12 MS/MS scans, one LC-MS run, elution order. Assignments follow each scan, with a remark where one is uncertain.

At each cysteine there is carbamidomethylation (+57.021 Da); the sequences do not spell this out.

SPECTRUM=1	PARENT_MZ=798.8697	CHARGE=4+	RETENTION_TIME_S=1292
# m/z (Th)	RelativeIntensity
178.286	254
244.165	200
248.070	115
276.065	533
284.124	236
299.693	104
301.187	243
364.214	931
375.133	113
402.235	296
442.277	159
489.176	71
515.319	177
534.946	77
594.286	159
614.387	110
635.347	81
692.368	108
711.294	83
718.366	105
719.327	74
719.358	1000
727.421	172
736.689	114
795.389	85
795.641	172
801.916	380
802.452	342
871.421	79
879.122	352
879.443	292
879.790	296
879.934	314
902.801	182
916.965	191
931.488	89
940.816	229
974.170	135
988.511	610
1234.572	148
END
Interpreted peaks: 718.366 (y6), 301.187 (a3)
Peptide: AEKDPEEGGMRPNQM(+15.99)VLTSIDCPTCGRK
Posterior probability: 40%
Competing matches: AEKDPEEGGM(+15.99)RPNQMVLTSIDCPTCGRK, probability 20%

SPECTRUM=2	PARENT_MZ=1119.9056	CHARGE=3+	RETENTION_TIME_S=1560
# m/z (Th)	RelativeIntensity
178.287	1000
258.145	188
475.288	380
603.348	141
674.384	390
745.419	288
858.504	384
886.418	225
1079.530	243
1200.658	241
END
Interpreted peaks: 475.288 (y4), 603.348 (y5 +Q), 674.384 (y6 +A), 745.419 (y7 +A), 858.504 (y8 +L), 1200.658 (y11 +QDV), 1079.530 (b9), 258.145 (y2-NH3), 886.418 (b15-NH3++)
Peptide: QVHEQCLALHSQQQTLQQQDVLAAQSLQK
Posterior probability: 90%
Competing matches: -
Modified residues: only the fixed ones
Source protein: Nuclease SbcCD subunit C (sbcC, P13458)

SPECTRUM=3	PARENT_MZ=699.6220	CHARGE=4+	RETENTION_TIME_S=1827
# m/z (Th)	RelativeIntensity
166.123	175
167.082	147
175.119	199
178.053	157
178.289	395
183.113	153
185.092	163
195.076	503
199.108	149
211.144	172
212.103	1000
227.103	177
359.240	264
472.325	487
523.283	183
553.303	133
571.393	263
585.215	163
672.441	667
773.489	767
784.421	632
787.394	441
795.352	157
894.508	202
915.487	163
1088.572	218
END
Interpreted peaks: no ion series assigned
Peptide: unknown

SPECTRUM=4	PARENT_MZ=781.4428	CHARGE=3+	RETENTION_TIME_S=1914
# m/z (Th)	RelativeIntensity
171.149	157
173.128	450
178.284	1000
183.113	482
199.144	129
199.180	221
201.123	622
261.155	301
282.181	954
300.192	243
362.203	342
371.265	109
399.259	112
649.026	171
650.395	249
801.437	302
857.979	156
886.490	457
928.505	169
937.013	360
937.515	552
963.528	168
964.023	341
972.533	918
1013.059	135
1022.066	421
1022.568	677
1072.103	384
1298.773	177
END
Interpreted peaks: 261.155 (y2 +NK), 362.203 (y3 +T), 1298.773 (y11), 801.437 (y14++ +GMD), 857.979 (y15++ +I), 886.490 (y16++ +G), 937.013 (y17++ +T), 972.533 (y18++ +A), 1022.066 (y19++ +V), 201.123 (b2 +VT), 300.192 (b3 +V), 399.259 (b4 +V), 928.505 (y17-NH3++), 963.528 (y18-H2O++), 964.023 (y18-NH3++), 1013.059 (y19-H2O++), 183.113 (b2-H2O), 282.181 (b3-H2O), 173.128 (a2), 371.265 (a4), 171.149 (VV-CO internal), 199.144 (VV internal), 937.515 (y17++ isotope), 1022.568 (y19++ isotope)
Peptide: VTVVATGIGMDKRPEITLVTNK
Posterior probability: 90%
Competing matches: -
Modified residues: none
Source protein: Cell division protein FtsZ (ftsZ, P0A9A8)

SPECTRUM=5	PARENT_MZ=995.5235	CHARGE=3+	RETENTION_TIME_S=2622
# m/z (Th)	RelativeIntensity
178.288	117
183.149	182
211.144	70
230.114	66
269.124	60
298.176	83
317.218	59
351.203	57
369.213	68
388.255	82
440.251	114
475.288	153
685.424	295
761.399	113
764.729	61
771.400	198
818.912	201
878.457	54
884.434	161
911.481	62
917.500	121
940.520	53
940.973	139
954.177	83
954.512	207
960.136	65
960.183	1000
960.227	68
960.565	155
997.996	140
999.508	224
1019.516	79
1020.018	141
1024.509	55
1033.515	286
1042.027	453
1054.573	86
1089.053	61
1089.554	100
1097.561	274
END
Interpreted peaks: 317.218 (y3 +AVK), 388.255 (y4 +A), 475.288 (y5 +S), 685.424 (y7 +PI), 771.400 (b7), 999.508 (b9 +LD), 1042.027 (y19-H2O++), 269.124 (b2-NH3), 230.114 (SAA internal), 298.176 (PIS internal), 369.213 (PISA internal), 440.251 (PISAA internal)
Peptide: ERLSLGDLDTLM(+15.99)PQDMINAK(+42.01)PISAAVK
Posterior probability: 35%
Competing matches: ERLSLGDLDTLMPQDM(+15.99)INAK(+42.01)PISAAVK, probability 25%

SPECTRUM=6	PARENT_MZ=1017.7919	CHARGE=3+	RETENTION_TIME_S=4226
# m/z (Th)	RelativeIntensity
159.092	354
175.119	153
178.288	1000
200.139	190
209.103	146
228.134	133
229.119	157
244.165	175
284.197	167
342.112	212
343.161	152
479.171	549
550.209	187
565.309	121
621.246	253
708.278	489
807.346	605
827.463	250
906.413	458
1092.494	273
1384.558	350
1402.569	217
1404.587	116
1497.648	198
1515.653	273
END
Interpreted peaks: no ion series assigned
Peptide: not identified

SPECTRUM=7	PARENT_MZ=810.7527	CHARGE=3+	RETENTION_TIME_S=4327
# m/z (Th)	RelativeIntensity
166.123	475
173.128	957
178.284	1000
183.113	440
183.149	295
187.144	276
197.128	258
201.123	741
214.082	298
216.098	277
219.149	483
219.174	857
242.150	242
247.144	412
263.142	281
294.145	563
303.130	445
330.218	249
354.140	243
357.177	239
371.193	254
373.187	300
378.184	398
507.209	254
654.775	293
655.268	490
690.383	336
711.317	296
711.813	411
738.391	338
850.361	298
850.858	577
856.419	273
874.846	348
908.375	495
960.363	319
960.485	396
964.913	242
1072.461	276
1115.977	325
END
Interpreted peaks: no ion series assigned
Peptide: no confident match

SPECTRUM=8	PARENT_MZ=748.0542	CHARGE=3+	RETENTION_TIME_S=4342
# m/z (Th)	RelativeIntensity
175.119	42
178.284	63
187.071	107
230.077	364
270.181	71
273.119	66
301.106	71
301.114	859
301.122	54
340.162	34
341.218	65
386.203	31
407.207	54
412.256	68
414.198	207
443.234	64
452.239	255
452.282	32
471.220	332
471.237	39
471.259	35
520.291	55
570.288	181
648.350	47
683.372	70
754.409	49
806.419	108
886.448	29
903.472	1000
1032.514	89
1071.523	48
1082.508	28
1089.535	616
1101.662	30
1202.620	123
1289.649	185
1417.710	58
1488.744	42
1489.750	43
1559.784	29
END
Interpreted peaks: no ion series assigned
Peptide: unidentified

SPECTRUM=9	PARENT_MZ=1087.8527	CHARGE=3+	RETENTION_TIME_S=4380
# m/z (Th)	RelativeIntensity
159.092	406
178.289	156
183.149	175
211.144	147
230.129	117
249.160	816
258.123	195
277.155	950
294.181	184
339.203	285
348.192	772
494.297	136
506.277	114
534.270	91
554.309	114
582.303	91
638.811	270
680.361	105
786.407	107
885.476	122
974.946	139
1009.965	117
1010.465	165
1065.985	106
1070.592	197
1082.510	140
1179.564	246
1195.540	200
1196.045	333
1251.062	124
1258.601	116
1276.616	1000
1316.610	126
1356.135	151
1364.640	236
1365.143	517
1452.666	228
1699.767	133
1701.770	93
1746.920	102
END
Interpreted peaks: no ion series assigned
Peptide: no peptide assigned

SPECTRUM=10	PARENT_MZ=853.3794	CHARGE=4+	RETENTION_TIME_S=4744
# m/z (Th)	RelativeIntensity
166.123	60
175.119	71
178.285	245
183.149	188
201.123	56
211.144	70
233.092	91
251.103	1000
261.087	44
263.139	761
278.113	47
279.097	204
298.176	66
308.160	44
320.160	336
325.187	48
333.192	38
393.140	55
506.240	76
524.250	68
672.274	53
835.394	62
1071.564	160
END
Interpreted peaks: no ion series assigned
Peptide: unknown

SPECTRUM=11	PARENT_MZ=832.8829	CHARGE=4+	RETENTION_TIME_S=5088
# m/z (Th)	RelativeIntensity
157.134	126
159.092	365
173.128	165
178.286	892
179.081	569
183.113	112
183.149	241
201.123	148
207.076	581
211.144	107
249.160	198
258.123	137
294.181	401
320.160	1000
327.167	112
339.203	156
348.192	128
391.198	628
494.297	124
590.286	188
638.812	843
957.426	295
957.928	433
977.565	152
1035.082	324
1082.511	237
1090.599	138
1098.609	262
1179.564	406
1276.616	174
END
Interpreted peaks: 294.181 (y2 +FK), 183.113 (y3++ +A), 1082.511 (y10), 957.928 (b17++), 348.192 (y3-NH3)
Peptide: DEADEK(+42.01)DAIATVNKQEDANFSNNAMAEAFK
Posterior probability: 20%
Competing matches: DEADEKDAIATVNK(+42.01)QEDANFSNNAMAEAFK, probability 5%

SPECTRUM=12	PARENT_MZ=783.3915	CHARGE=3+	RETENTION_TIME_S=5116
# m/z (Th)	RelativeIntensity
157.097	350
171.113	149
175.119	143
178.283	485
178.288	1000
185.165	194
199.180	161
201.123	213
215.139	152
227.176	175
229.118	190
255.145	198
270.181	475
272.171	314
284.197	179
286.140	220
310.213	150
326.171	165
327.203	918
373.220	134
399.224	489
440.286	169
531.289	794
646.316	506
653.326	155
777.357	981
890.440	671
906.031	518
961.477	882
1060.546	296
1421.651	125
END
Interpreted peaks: no ion series assigned
Peptide: no peptide assigned

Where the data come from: Source organism: Escherichia coli. Sample details: run type: fraction series; strain: K12; material: affinity pull-down eluate from cell lysate; genotype: SPA-tagged nusG; treatment: anti-FLAG pull-down, bait NusG; extract: sulfo-SDA crosslinked tryptic peptides, peptide size exclusion fraction; fraction: SEC fraction 07. Protease: trypsin. Mass spectrometer used: Orbitrap Fusion Lumos.